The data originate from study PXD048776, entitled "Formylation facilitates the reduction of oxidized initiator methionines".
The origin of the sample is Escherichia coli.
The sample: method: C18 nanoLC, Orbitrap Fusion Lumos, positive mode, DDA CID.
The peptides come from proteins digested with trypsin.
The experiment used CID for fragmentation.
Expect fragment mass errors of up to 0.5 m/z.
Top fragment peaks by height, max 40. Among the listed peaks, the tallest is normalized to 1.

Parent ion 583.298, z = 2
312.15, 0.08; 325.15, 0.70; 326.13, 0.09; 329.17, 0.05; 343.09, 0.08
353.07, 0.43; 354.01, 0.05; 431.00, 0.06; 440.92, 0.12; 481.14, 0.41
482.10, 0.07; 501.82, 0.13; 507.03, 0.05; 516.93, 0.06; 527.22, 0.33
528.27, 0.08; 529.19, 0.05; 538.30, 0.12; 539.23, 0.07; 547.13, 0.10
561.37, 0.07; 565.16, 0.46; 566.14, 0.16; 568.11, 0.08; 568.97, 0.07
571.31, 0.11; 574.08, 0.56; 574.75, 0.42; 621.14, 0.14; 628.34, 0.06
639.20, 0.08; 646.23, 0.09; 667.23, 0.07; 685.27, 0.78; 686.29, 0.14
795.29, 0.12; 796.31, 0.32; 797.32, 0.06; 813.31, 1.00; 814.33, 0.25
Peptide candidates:
  [+26.0157]-YYQGTPSPVK: more likely than not, 80%
  other: less likely, 20%
Precursor neutral mass: 1164.581 Da
Annotation:
312.15, 0.08 "n/a"; 325.15, 0.70 "a2 or y3-H2O"; 326.13, 0.09 "n/a"; 329.17, 0.05 "n/a"; 343.09, 0.08 "y3 or y7 2+"
353.07, 0.43 "b2"; 354.01, 0.05 "b2 isotope"; 431.00, 0.06 "n/a"; 440.92, 0.12 "n/a"; 481.14, 0.41 "b3"
482.10, 0.07 "b3 isotope"; 501.82, 0.13 "n/a"; 507.03, 0.05 "n/a"; 516.93, 0.06 "n/a"; 527.22, 0.33 "y5"
528.27, 0.08 "y5 isotope"; 529.19, 0.05 "n/a"; 538.30, 0.12 "b4"; 539.23, 0.07 "n/a"; 547.13, 0.10 "n/a"
561.37, 0.07 "n/a"; 565.16, 0.46 "n/a"; 566.14, 0.16 "n/a"; 568.11, 0.08 "n/a"; 568.97, 0.07 "n/a"
571.31, 0.11 "n/a"; 574.08, 0.56 "precursor-H2O 2+"; 574.75, 0.42 "n/a"; 621.14, 0.14 "b5-H2O"; 628.34, 0.06 "y6"
639.20, 0.08 "b5"; 646.23, 0.09 "n/a"; 667.23, 0.07 "y7-H2O"; 685.27, 0.78 "y7"; 686.29, 0.14 "y7 isotope"
795.29, 0.12 "a7 or y8-H2O"; 796.31, 0.32 "n/a"; 797.32, 0.06 "n/a"; 813.31, 1.00 "y8"; 814.33, 0.25 "y8 isotope"